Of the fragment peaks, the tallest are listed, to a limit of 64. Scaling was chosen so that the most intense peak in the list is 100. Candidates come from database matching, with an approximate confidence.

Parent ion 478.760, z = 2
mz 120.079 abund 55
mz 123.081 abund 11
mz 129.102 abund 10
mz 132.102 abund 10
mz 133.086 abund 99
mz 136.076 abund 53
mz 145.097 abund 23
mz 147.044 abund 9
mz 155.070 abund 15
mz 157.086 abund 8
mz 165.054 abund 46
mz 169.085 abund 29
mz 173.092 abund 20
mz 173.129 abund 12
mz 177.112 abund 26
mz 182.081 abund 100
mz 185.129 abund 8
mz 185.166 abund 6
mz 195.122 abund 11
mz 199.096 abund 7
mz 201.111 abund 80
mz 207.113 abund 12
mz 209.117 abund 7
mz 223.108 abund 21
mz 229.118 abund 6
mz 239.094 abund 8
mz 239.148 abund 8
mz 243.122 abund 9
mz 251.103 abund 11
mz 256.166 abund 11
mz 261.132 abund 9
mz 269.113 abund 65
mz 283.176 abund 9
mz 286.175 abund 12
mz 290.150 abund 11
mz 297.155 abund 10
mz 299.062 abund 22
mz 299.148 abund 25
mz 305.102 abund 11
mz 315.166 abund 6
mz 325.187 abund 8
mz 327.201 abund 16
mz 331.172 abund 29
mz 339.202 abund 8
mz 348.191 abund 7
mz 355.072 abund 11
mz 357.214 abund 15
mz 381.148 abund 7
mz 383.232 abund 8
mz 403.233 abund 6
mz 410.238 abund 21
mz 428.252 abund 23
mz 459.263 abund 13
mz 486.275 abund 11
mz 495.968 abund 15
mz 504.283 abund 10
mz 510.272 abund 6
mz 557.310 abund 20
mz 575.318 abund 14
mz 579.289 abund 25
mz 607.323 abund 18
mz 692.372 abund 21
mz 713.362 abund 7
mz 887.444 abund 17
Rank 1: TALAAFLSY - 0.99
Mods: none | Elemental formula: C46H69N9O13 | Explained intensity: 39% | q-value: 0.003
Interpreted peaks: 182.081 (y1); 269.113 (y2); 173.092 (b2); 286.175 (b3); 357.214 (b4); 428.252 (b5); 575.318 (b6); 251.103 (y2-H2O); 339.202 (b4-H2O); 410.238 (b5-H2O); 557.310 (b6-H2O); 145.097 (a2); 256.166 (internal ALA); 290.150 (internal AAF); 327.201 (internal ALAA); 348.191 (internal FLS); 403.233 (internal LAAF); 120.079 (immonium F); 136.076 (immonium Y)

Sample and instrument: The analysed material came from Homo sapiens. Experimental condition: strain: C1R.B*35:01; material: B-lymphoblastoid cells; genotype: transfected with HLA-B*35:01; treatment: uninfected; extract: HLA class I peptides immunopurified with W6/32 antibody; fraction: pool 7. The peptides were analyzed without enzymatic digestion. What were the spectra measured on? Q Exactive.